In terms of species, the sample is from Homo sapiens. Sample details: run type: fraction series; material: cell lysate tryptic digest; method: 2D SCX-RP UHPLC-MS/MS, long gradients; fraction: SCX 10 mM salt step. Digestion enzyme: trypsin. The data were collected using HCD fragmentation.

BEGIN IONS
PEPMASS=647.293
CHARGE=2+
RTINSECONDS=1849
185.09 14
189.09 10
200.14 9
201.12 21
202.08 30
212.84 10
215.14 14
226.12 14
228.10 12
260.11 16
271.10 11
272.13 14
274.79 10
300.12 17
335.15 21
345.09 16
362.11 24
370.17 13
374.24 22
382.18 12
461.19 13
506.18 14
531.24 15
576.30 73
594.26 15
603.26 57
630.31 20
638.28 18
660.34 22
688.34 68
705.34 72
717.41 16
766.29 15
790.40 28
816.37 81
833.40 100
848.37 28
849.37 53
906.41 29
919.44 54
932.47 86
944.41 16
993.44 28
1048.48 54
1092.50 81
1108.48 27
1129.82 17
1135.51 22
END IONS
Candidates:
#1 NSC[Carbamidomethyl]VQQ[Deamidated]SDNLK: high, 99%
Modifications: carbamidomethylation on C3 and deamidation on Q6 | Bond coverage: 6 of 10 | Species: Homo sapiens | Neutral mass: 1292.571 Da | Order taken from the database: N1-S2, S7-D8, N9-K11
Interpreted peaks:
374.24  y3
576.30  y5
705.34  y6
833.40  y7
932.47  y8
1092.50  y9
202.08  b2
362.11  b3
816.37  y7-NH3
345.09  b3-NH3
260.11  internal C[Carbamidomethyl]V